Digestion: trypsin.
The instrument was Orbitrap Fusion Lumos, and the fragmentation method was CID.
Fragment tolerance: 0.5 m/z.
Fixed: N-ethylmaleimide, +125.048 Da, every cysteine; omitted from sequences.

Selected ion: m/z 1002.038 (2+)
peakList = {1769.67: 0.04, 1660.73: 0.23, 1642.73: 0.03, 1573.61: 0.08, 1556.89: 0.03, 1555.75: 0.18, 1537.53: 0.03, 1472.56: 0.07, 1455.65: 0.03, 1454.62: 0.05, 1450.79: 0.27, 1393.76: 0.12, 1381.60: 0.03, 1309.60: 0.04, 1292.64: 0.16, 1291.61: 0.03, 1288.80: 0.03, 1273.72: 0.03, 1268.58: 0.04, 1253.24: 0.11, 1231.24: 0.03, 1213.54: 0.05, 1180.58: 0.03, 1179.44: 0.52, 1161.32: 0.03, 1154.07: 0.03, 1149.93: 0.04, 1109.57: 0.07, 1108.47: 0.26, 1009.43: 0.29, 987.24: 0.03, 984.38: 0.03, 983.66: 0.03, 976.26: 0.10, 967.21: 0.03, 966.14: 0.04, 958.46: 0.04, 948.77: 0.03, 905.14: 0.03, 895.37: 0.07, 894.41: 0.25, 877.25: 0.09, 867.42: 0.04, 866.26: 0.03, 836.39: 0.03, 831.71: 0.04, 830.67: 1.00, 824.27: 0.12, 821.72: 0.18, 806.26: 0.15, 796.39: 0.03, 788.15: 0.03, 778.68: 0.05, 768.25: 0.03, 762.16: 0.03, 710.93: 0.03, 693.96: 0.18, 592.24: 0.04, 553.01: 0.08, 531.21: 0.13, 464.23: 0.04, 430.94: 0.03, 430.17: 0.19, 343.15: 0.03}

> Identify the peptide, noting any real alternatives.
VDGAPIGTIAVDSIYTPVSK [very high]

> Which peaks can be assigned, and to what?
430.17 [y4]; 531.21 [y5]; 894.41 [y8]; 1009.43 [y9]; 1108.47 [y10]; 1179.44 [y11]; 1292.64 [y12]; 1393.76 [y13]; 1450.79 [y14]; 1660.73 [y16]; 830.67 [y16++]; 343.15 [b4]; 553.01 [b6]; 824.27 [b9]; 1309.60 [b14]; 1472.56 [b15]; 1573.61 [b16]; 1769.67 [b18]; 592.24 [b7-H2O]; 806.26 [b9-H2O]; 976.26 [b11-H2O]; 1291.61 [b14-H2O]; 1454.62 [b15-H2O]; 1555.75 [b16-H2O]; 796.39 [a9]; 867.42 [a10]; 877.25 [b10-H2O or y8-NH3]; 1180.58 [y11 isotope]; 1455.65 [b15-H2O isotope]; 1556.89 [b16-H2O isotope]

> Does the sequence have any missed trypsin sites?
Count: 0.

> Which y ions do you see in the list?
y4, y5, y8, y9, y10, y11, y12, y13, y14 and y16.

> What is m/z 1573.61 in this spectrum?
The annotation at m/z 1573.61 is b16, which stands for the first 16 residues (VDGAPIGTIAVDSIYT), charge 1+.